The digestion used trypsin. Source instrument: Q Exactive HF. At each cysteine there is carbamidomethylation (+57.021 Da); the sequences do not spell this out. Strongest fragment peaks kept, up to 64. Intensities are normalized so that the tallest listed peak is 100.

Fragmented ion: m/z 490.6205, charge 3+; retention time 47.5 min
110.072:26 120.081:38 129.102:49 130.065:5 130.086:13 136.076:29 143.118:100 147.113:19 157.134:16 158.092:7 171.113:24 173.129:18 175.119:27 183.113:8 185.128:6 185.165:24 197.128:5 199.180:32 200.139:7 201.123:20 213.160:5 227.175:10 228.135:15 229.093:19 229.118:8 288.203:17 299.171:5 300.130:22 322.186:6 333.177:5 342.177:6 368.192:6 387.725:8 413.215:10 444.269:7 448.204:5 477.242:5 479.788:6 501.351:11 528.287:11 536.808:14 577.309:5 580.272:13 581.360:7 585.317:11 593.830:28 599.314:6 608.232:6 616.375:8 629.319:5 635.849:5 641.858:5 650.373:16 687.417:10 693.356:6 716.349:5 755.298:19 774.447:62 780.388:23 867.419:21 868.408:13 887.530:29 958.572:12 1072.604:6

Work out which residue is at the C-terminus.
It is arginine (R).

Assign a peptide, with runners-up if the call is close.
GIINNAISADKVVR
Probability: 99%

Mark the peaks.
143.118,a(2)
157.134,internal AI-CO
158.092,y(1)-NH3
171.113,b(2)
175.119,y(1)
185.128,internal AI
199.180,internal II-CO
200.139,internal IN-CO
227.175,internal II
228.135,internal IN
229.093,internal NN
299.171,internal NAI
300.130,internal NNA
342.177,internal INN
387.725,y(7)^2
413.215,internal INNA
444.269,y(8)^2
479.788,y(9)^2
501.351,y(4)
536.808,y(10)^2
585.317,y(11)-NH3^2
593.830,y(11)^2
616.375,y(5)
641.858,y(12)-NH3^2
650.373,y(12)^2
687.417,y(6)
774.447,y(7)
887.530,y(8)
958.572,y(9)
1072.604,y(10)
Likely co-fragmented peptide: LSSLEEFR, 2+, precursor 490.76. Ions: b(2) 201.123, y(2) 322.186, y(4) 580.272, y(5) 693.356, y(6) 780.388, y(7) 867.419